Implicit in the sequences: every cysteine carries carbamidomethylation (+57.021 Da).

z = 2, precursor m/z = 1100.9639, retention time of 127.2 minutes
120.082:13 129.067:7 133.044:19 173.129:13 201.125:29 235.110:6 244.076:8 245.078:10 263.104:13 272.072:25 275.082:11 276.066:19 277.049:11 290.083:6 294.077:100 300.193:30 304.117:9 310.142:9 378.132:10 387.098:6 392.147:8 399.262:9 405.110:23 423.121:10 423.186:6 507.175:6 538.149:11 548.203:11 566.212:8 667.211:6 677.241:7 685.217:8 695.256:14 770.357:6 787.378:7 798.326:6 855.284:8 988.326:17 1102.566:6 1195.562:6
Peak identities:
294.077: y2+ +CD
423.121: y3+ +E
538.149: y4+ +D
685.217: y5+ +F
988.326: y8+ +STD
201.125: b2+ +TV
300.193: b3+ +V
399.262: b4+ +V
787.378: b7+ +NCN
276.066: y2-H2O+
405.110: y3-H2O+
667.211: y5-H2O+
770.357: b7-NH3+
173.129: a2+
235.110: int(DF-CO)
245.078: int(DE)
263.104: int(DF)
272.072: int(EC-H2O)
275.082: int(NC)
290.083: int(EC)
304.117: int(STD)
378.132: int(DFD)
392.147: int(FDE)
507.175: int(DFDE)
120.082: imm F
133.044: imm C(cam)
What it could be:
#1 TVVVNCNPETVSTDFDECD, probability 0.99
PTMs: only the fixed ones
Precursor mass error: +8.9 ppm
Matched intensity: 79%
Backbone bonds with an ion: 9 of 18
From protein: Carbamoyl-phosphate synthase [ammonia], mitochondrial (CPS1, P31327)
Location: 1010-1028
Protein's organism: Homo sapiens
Observed mass: 2199.913 Da
Residues the ladder does not order: T1-V2, N5-N7, P8-V11, S12-D14, C18-D19

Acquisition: Source organism: Homo sapiens. Recorded for this sample: method: Q Exactive, LC-MS/MS. Fragmentation technique: HCD.